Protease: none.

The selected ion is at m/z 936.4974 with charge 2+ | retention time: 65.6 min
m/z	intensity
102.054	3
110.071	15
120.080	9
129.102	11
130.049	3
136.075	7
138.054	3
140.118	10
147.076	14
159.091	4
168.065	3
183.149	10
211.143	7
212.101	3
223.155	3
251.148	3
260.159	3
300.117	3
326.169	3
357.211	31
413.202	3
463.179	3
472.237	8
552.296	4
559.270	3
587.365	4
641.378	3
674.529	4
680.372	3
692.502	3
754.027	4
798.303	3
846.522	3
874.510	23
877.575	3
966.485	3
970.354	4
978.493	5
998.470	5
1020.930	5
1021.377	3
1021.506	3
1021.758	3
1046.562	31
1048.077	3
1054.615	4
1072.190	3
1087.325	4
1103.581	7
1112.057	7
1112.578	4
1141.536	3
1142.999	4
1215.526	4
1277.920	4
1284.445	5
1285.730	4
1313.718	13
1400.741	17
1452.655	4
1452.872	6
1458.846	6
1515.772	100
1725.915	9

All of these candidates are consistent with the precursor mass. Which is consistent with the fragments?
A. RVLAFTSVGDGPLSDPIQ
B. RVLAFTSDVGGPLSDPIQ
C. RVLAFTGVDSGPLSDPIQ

A. Matched b and y fragment ions: 15 for A, 13 for B and 13 for C.

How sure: near certain, 99%
Peak identities:
* 147.076 = y1
* 260.159 = y2
* 357.211 = y3
* 472.237 = y4
* 559.270 = y5
* 998.470 = y10
* 587.365 = b5
* 874.510 = b8
* 1046.562 = b10
* 1103.581 = b11
* 552.296 = b11 2+
* 1313.718 = b13
* 1400.741 = b14
* 1515.772 = b15
* 1725.915 = b17
* 130.049 = y1-NH3
* 846.522 = a8
* 183.149 = PL-CO internal
* 211.143 = PL internal
* 300.117 = SDP internal
* 326.169 = DPI internal
* 413.202 = PLSD internal
* 120.080 = imm. F